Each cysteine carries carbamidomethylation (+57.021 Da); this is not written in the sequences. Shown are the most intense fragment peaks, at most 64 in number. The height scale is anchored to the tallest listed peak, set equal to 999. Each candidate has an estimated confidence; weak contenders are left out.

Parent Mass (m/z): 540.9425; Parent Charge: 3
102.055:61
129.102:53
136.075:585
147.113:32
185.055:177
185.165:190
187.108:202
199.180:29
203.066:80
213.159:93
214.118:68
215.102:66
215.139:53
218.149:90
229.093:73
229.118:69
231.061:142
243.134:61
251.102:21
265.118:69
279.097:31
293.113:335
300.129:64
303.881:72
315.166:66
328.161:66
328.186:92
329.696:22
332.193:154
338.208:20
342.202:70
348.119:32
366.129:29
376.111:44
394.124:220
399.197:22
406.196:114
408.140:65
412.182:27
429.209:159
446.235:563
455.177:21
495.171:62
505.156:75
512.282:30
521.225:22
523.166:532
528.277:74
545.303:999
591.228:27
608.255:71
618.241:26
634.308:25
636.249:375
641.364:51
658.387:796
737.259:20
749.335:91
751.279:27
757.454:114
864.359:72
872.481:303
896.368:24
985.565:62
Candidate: DDYELIDVLVNNAK 99%
Elemental formula: C71H113N17O26
Precursor error: +0.9 ppm
Matched intensity: 94%
Backbone bonds with an ion: 12 of 13
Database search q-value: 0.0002
Source protein: Superkiller complex protein 3 (SKIC3, Q6PGP7)
Taxon: Homo sapiens
Neutral mass: 1619.806 Da
Peak annotations: 147.113 y1 +K; 218.149 y2 +A; 332.193 y3 +N; 446.235 y4 +N; 545.303 y5 +V; 658.387 y6 +L; 329.696 y6²⁺; 757.454 y7 +V; 872.481 y8 +D; 985.565 y9 +I; 231.061 b2 +DD; 394.124 b3 +Y; 523.166 b4 +E; 636.249 b5 +L; 749.335 b6 +I; 864.359 b7 +D; 129.102 y1-H2O; 315.166 y3-NH3; 429.209 y4-NH3; 528.277 y5-NH3; 641.364 y6-NH3; 376.111 b3-H2O; 505.156 b4-H2O; 618.241 b5-H2O; 203.066 a2; 366.129 a3; 495.171 a4; 608.255 a5; 185.165 internal VL-CO; 187.108 internal DV-CO; 213.159 internal VL; 214.118 internal VN; 215.102 internal DV; 215.139 internal EL-CO; 229.093 internal NN; 229.118 internal ID; 243.134 internal EL; 251.102 internal DY-CO; 265.118 internal YE-CO; 279.097 internal DY; 293.113 internal YE; 300.129 internal NNA; 328.161 internal VNN; 328.186 internal IDV; 342.202 internal LID; 399.197 internal VNNA; 406.196 internal YEL; 408.140 internal DYE; 521.225 internal DYEL; 102.055 E immonium; 136.075 Y immonium

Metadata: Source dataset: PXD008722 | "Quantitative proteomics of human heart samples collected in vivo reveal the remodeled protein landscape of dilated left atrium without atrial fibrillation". The sample was obtained from Homo sapiens. Conditions of this sample: material: right atrium biopsy; clinical group: mitral valve regurgitation; fraction: 1. The proteins had been digested by trypsin. MS/MS on Q Exactive, fragmentation by HCD.